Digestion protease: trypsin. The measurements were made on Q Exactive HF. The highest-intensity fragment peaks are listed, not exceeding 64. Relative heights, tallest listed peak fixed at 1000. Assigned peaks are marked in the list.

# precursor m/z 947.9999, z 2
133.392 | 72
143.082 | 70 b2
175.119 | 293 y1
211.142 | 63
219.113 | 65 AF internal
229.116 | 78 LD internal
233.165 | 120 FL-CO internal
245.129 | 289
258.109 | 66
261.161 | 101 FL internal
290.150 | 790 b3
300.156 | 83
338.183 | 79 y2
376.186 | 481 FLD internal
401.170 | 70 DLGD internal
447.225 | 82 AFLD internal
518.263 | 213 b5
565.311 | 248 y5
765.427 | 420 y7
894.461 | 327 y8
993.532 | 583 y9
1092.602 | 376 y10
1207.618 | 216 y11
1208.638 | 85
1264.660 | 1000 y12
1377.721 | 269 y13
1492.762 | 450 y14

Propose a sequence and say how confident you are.
AAFLDLGDVVESLGGLYR
Confidence: confident

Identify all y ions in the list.
y1, y2, y5, y7, y8, y9, y10, y11, y12, y13 and y14.

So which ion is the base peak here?
mz=1264.660; ion=y12; description=the last 12 residues (GDVVESLGGLYR), charge 1+